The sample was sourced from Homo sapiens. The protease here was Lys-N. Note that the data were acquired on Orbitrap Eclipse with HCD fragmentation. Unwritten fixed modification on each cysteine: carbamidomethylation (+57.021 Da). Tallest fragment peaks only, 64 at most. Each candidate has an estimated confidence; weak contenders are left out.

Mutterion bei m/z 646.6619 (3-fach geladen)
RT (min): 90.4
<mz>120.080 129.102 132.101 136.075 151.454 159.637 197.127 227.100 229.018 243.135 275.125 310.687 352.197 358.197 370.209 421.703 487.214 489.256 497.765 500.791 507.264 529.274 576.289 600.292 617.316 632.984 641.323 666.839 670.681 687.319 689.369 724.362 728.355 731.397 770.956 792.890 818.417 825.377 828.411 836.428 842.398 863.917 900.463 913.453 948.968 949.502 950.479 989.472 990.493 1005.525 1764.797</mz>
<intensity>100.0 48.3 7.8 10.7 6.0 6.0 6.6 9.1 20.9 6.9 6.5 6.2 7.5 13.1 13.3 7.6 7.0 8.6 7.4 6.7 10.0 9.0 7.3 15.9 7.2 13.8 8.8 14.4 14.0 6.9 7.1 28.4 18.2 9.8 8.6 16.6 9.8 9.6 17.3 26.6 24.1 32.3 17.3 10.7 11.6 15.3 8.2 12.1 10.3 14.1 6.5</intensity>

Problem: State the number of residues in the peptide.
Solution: 16 residues.

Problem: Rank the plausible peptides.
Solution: {"KNDEIQNFIDTLHHTL": "very high"}

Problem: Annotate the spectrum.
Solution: 120.080 imm(F), 132.101 y1, 243.135 internal-EI, 275.125 internal-HH, 352.197 y3-H2O, 370.209 y3, 421.703 b7++, 487.214 b4, 489.256 y4-H2O, 507.264 y4, 600.292 b5, 728.355 b6, 818.417 y7-H2O, 825.377 b7-NH3, 836.428 y7, 842.398 b7, 949.502 y8, 989.472 b8

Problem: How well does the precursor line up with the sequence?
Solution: The error is -0.2 ppm relative to the theoretical m/z of 646.6620.

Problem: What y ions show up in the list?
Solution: y1, y3, y4, y7 and y8.